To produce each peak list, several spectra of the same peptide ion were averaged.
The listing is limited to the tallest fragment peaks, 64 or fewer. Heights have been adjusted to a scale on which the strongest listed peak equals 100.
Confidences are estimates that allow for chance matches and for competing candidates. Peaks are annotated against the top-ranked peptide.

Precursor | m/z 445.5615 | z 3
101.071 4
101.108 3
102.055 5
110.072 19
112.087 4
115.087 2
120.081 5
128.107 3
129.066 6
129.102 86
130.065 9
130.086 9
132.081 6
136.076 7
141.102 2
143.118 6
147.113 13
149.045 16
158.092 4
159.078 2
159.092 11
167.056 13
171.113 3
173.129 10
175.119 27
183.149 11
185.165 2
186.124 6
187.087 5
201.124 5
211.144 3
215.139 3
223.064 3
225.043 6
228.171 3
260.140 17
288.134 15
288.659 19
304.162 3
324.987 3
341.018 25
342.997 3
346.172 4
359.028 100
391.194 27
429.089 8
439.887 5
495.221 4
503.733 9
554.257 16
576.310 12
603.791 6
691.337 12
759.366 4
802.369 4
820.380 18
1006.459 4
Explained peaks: 175.119 = y1 +R, 304.162 = y2 +E, 391.194 = y3 +S, 576.310 = y5 +GK, 288.659 = y5^2+, 691.337 = y6 +D, 346.172 = y6^2+, 820.380 = y7 +E, 1006.459 = y8 +W, 503.733 = y8^2+, 554.257 = y9^2+ +T, 603.791 = y10^2+ +V, 228.171 = b2 +KV, 759.366 = b6, 158.092 = y1-NH3, 802.369 = y7-H2O, 495.221 = y8-NH3^2+, 211.144 = b2-NH3, 101.108 = a1, 439.887 = precursor-NH3^3+, 102.055 = immonium E, 112.087 = immonium R-NH3, 159.092 = immonium W
Suggested sequence: KVTWEDGKSER - very high
Mods: none | Elemental formula: C57H91N17O20 | Theoretical neutral mass: 1333.6626 Da | Bond coverage: 9 of 10 | Protein: Protein UshA (ushA, P07024)

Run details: The sample material stems from Escherichia coli. How were the ions fragmented? By HCD.